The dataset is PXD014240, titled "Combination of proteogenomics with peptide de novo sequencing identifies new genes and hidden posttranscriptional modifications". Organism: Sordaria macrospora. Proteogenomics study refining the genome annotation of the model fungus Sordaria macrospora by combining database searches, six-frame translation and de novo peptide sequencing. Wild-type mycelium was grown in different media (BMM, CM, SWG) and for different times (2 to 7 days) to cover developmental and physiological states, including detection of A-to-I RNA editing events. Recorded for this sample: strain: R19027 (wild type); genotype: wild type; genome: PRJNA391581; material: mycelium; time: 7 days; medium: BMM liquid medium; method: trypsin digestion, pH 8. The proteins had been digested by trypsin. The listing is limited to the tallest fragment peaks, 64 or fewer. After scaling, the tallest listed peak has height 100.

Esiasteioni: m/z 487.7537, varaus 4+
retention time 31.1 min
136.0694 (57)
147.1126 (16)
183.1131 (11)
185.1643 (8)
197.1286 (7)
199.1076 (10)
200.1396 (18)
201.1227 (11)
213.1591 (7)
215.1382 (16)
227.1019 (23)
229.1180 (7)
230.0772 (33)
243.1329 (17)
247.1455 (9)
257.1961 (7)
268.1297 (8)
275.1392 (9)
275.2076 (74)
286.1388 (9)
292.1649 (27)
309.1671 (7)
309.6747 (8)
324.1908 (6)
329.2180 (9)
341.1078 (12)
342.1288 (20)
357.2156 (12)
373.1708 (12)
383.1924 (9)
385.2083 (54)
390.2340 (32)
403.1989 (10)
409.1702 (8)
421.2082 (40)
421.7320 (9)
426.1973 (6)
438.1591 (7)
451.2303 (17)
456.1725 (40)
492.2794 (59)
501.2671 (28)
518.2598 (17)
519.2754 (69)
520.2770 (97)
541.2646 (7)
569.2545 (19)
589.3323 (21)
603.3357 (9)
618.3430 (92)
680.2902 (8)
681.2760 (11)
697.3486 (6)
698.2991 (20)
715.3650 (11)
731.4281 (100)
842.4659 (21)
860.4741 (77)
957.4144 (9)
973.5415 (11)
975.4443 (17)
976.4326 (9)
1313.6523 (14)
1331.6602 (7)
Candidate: YKEVPEDNIELVEDKK, probability 99%
Modifications: none; Elemental formula: C86H138N20O31; Calculated mass: 1946.9837 Da; Intensity explained: 77%; Bond coverage: 12 of 15; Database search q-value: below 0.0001; Protein match: Translation machinery-associated protein 22 (SMACR_00465, A0A8S9A0H2); Taxon: Sordaria macrospora; Order taken from the database: Y1-K2, E6-N8
Peaks accounted for: 147.11 [y1], 185.16 [int LV-CO], 197.13 [int VP], 199.11 [int PE-CO], 201.12 [int EV-CO], 213.16 [int LV], 215.14 [int IE-CO], 227.10 [int PE], 229.12 [int EV], 230.08 [int DN], 243.13 [int IE], 257.20 [y2-H2O], 275.14 [b2-NH3], 275.21 [y2], 292.16 [b2], 309.17 [b5 2+], 309.67 [y5 2+], 342.13 [int PED], 357.22 [y6-H2O 2+], 373.17 [int EDK], 390.23 [y3], 403.20 [b3-H2O], 421.21 [b3], 421.73 [y7-H2O 2+], 456.17 [int PEDN], 492.28 [a4], 501.27 [y4-H2O], 519.28 [y4], 520.28 [b4], 569.25 [int PEDNI], 618.34 [y5], 698.30 [int PEDNIE], 715.37 [b12 2+], 731.43 [y6], 842.47 [y7-H2O], 860.47 [y7], 973.54 [y8], 975.44 [b8], 1313.65 [y11-H2O], 1331.66 [y11]